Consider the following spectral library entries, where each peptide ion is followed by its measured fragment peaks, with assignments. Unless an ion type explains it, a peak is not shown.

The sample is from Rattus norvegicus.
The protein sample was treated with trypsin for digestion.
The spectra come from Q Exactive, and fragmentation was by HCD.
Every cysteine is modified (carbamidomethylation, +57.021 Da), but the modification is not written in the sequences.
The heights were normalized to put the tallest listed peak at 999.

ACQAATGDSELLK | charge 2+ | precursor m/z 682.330
[147.11,504] "y_1"
[200.10,195] "internal-QA"
[204.08,454] "a_2"
[232.08,999] "b_2"
[260.20,162] "y_2"
[289.10,294] "internal-CQ"
[360.13,565] "b_3"
[431.17,358] "b_4"
[585.25,158] "b_6-H2O"
[589.35,295] "y_5"
[761.41,475] "y_7"
[862.45,608] "y_8"
[933.49,812] "y_9"
[1004.52,913] "y_10"
[1115.56,328] "y_11-NH3"
[1132.58,393] "y_11"
Conf.: secure, 99%

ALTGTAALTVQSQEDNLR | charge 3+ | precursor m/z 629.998
[157.13,999] "a_2"
[173.13,158] "internal-TV-CO"
[175.12,411] "y_1"
[185.13,476] "b_2"
[197.13,165] "internal-LT-H2O"
[201.12,142] "internal-TV"
[215.14,121] "internal-LT"
[216.10,109] "internal-QS"
[228.13,125] "internal-VQ"
[268.17,102] "b_3-H2O"
[286.18,101] "b_3"
[288.20,137] "y_2"
[325.19,158] "b_4-H2O"
[402.25,159] "y_3"
[497.27,182] "b_6-H2O"
[517.27,195] "y_4"
[568.31,126] "b_7-H2O"
[586.32,104] "b_7"
[646.31,375] "y_5"
[681.39,103] "b_8-H2O"
[774.37,302] "y_6"
[782.44,139] "b_9-H2O"
[861.41,788] "y_7"
[972.43,216] "y_8-NH3"
[989.46,456] "y_8"
[1088.53,182] "y_9"
[1189.58,221] "y_10"
[1302.66,108] "y_11"
Conf.: secure, 99%

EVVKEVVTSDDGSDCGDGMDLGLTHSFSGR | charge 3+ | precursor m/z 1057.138
[175.12,180] "y_1"
[201.12,644] "a_2"
[211.11,147] "b_2-H2O"
[228.17,419] "internal-VK"
[229.12,999] "b_2"
[232.14,160] "y_2"
[319.17,267] "y_3"
[328.19,349] "b_3"
[345.67,90] "y_6²⁺"
[357.21,172] "internal-VKE"
[456.28,351] "b_4"
[466.24,302] "y_4"
[529.28,102] "y_10-NH3²⁺"
[537.79,155] "y_10²⁺"
[553.27,764] "y_5"
[557.33,133] "a_5"
[567.31,249] "b_5-H2O"
[585.32,494] "b_5"
[666.38,213] "b_6-H2O"
[684.39,574] "b_6"
[689.32,171] "y_13²⁺"
[690.33,605] "y_6"
[765.45,197] "b_7-H2O"
[783.46,269] "b_7"
[791.38,592] "y_7"
[884.51,107] "b_8"
[885.52,109] "b_8 M+1"
[904.46,203] "y_8"
[961.48,806] "y_9"
[984.91,98] "y_19²⁺"
[1074.57,510] "y_10"
[1086.57,141] "b_10"
[1189.60,396] "y_11"
[1193.98,126] "y_23²⁺"
[1201.58,111] "b_11"
[1243.50,174] "y_24²⁺"
[1377.65,421] "y_13"
[1462.64,101] "y_28-NH3²⁺"
[1549.72,160] "y_15"
Conf.: secure, 99%

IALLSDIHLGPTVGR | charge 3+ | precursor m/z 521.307
[157.13,851] "a_2"
[158.09,97] "y_1-NH3"
[175.12,280] "y_1"
[185.13,892] "b_2"
[199.18,270] "internal-LL-CO"
[223.15,77] "internal-IH-CO"
[227.18,152] "internal-LL"
[232.14,121] "y_2"
[251.15,302] "internal-IH"
[298.21,129] "b_3"
[316.15,128] "internal-LSD"
[366.18,79] "internal-DIH"
[418.74,88] "y_8²⁺"
[429.23,77] "internal-LLSD"
[453.21,191] "internal-SDIH"
[529.31,177] "y_5"
[567.30,61] "y_11-H2O²⁺"
[576.31,80] "y_11²⁺"
[586.33,999] "y_6"
[699.41,579] "y_7"
[836.47,329] "y_8"
[949.56,86] "y_9"
[1151.61,154] "y_11"
Conf.: secure, 99%

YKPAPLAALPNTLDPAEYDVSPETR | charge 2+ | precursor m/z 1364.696
[175.12,63] "y_1"
[266.15,66] "internal-PAP"
[276.17,117] "y_2"
[282.18,160] "internal-APL"
[292.16,68] "b_2"
[325.19,246] "internal-LPN"
[353.22,272] "internal-APLA"
[379.23,158] "internal-PAPL"
[443.23,49] "b_4-NH3"
[450.27,243] "internal-PAPLA"
[466.30,165] "internal-PLAAL"
[502.26,142] "y_4"
[521.31,366] "internal-PAPLAA"
[589.29,123] "y_5"
[688.36,232] "y_6"
[741.43,87] "b_7"
[812.47,84] "b_8"
[925.55,392] "b_9"
[966.46,129] "y_8"
[1263.58,975] "y_11"
[1264.58,999] "y_11 M+1"
[1378.59,82] "y_12"
[1379.61,120] "y_12 M+1"
[1465.80,252] "b_14"
[1466.81,448] "b_14 M+1"
[1803.87,685] "y_16"
Conf.: secure, 99%

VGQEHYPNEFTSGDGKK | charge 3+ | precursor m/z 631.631
[147.11,489] "y_1"
[186.12,189] "internal-GK"
[276.13,214] "b_5²⁺"
[332.23,453] "y_3"
[341.15,144] "internal-PNE"
[504.28,256] "y_5"
[591.31,620] "y_6"
[692.36,999] "y_7"
[714.32,756] "b_6"
[839.43,360] "y_8"
[925.42,221] "b_8"
[1054.46,446] "b_9"
Conf.: secure, 99%